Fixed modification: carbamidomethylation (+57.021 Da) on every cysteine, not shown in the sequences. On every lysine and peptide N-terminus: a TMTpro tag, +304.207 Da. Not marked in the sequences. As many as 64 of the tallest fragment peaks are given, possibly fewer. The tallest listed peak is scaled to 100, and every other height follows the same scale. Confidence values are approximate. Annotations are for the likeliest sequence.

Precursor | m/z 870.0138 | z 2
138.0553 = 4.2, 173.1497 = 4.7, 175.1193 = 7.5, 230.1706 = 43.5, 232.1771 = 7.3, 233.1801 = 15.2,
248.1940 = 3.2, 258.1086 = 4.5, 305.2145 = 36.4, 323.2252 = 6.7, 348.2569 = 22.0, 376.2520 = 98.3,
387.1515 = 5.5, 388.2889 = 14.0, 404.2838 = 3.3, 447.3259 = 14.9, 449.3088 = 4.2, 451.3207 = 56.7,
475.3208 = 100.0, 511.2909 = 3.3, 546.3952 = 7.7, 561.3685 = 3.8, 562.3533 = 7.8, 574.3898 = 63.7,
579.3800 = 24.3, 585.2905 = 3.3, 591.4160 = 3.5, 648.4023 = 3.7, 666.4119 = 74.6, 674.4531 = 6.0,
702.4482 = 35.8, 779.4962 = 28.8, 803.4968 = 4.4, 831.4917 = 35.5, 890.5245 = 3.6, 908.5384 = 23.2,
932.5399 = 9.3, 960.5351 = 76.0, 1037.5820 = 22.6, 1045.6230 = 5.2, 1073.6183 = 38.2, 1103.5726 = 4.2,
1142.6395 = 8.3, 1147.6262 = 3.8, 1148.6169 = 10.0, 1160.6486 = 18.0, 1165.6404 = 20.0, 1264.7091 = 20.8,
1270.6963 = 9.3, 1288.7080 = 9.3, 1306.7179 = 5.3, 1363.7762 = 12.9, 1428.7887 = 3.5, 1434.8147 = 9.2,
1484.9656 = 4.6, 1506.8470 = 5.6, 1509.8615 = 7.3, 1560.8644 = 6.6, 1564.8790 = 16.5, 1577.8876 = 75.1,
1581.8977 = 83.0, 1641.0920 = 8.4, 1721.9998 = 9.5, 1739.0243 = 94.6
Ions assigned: 451.3207 y1+ | 579.3800 y2+ | 666.4119 y3+ | 779.4962 y4+ | 908.5384 y5+ | 1037.5820 y6+ | 1165.6404 y7+ | 1264.7091 y8+ | 1363.7762 y9+ | 376.2520 b1+ | 475.3208 b2+ | 574.3898 b3+ | 702.4482 b4+ | 831.4917 b5+ | 960.5351 b6+ | 1073.6183 b7+ | 1160.6486 b8+ | 1288.7080 b9+ | 561.3685 y2-H2O+ | 562.3533 y2-NH3+ | 648.4023 y3-H2O+ | 890.5245 y5-H2O+ | 1147.6262 y7-H2O+ | 1148.6169 y7-NH3+ | 1142.6395 b8-H2O+ | 1270.6963 b9-H2O+ | 348.2569 a1+ | 447.3259 a2+ | 546.3952 a3+ | 674.4531 a4+ | 803.4968 a5+ | 932.5399 a6+ | 1045.6230 a7+ | 1739.0243 p+ | 258.1086 int QE | 387.1515 int QEE | 305.2145 cleaved tag
Proposed sequence: AVVQEEISQK, 99%
Precursor error: +0.5 ppm | Bond coverage: 9 of 9 | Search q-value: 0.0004 | Source protein: Titin (TTN, Q8WZ42) | Location: 33893-33902 | Order taken from the database: none

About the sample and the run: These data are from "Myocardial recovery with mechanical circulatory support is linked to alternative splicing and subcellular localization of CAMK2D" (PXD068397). The sample originates from Homo sapiens. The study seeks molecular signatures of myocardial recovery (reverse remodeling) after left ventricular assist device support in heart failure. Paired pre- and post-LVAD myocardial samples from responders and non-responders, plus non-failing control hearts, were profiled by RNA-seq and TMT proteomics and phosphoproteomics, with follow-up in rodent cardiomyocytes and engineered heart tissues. The digesting enzyme was trypsin. Note that the instrument was Q Exactive HF-X. Fragment m/z values are singly charged equivalents where a charge could be assigned, and as recorded otherwise.